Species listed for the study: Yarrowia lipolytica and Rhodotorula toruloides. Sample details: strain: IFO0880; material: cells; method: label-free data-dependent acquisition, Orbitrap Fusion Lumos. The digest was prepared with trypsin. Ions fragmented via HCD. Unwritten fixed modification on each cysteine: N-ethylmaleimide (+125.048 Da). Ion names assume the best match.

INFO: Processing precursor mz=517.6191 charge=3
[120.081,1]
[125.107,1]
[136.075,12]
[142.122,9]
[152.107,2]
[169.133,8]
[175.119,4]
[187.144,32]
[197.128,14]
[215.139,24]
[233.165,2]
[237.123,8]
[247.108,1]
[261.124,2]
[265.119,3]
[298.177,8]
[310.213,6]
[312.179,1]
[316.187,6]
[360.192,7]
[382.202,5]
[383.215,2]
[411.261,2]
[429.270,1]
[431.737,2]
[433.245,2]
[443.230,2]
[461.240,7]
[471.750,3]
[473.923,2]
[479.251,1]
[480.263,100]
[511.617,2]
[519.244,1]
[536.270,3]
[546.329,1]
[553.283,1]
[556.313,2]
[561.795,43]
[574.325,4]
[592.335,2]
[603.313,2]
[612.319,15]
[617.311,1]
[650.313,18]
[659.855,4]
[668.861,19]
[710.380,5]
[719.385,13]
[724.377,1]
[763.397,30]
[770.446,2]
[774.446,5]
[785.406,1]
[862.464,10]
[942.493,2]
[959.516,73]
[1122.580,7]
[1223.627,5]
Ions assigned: 175.119: y1, 312.179: y2, 383.215: y3, 536.270: y4, 650.313: y5, 763.397: y6, 382.202: y6++, 862.464: y7, 431.737: y7++, 959.516: y8, 480.263: y8++, 1122.580: y9, 561.795: y9++, 1223.627: y10, 612.319: y10++, 668.861: y11++, 719.385: y12++, 215.139: b2, 429.270: b4, 592.335: b5, 519.244: y4-NH3, 942.493: y8-NH3, 471.750: y8-NH3++, 553.283: y9-NH3++, 603.313: y10-H2O++, 659.855: y11-H2O++, 710.380: y12-H2O++, 197.128: b2-H2O, 310.213: b3-H2O, 411.261: b4-H2O, 574.325: b5-H2O, 770.446: b7-H2O, 187.144: a2, 511.617: prec-H2O+++, 237.123: int TY-CO, 247.108: int TY-H2O, 261.124: int YP, 265.119: int TY, 298.177: int TLT-H2O, 316.187: int TLT, 360.192: int YPV, 461.240: int TYPV, 479.251: int TLTY, 136.075: imm(Y)
Top candidate: ITLTYPVLNH(+15.99)AHR
Estimated confidence: high
Elemental formula: C70H111N21O19; Theoretical neutral mass: 1549.8365 Da; Precursor error: -0.7 ppm; Bond coverage: 12 of 12; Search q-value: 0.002